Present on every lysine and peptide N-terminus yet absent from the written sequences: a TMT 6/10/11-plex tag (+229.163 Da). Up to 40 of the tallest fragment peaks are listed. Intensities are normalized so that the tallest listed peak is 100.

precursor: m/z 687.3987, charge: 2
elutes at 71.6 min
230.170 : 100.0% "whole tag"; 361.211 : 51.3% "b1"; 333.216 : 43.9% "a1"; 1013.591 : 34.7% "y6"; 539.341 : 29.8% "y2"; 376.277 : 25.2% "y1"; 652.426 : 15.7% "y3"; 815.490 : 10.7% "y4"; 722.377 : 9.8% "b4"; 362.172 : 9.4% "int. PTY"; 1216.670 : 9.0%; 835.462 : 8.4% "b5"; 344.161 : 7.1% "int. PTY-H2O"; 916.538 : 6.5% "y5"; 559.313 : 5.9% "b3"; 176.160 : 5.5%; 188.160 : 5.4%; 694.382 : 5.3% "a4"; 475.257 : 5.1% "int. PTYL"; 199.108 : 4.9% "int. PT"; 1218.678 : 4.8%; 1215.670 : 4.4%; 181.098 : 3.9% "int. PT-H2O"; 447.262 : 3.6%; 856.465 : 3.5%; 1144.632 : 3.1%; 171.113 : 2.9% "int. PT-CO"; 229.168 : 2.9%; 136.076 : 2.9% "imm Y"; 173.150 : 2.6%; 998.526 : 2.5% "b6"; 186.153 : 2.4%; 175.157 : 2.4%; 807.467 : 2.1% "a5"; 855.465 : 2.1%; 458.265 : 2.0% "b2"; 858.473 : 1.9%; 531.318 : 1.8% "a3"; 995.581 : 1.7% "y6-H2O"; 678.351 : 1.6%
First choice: MPTYLYK
Assignment confidence: 99%
PTMs: only the fixed ones
Error: -0.1 ppm
Bond coverage: 6 of 6
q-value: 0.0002
Protein: Protein yellow (yellow-c, Q9VJQ3)
Protein positions: 405-411
Taxon: Drosophila melanogaster
Measured neutral mass: 1372.783 Da
Residues the ladder does not order: none

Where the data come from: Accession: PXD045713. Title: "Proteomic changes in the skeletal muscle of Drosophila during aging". The sample was taken from Drosophila melanogaster. Sample details: run type: fraction series; strain: w1118; material: thorax (skeletal muscle), male; mixed conditions: age 1 week and 8 weeks; fraction: 14. Enzyme: trypsin. For these measurements the instrument was Orbitrap Fusion and fragmentation was done by HCD.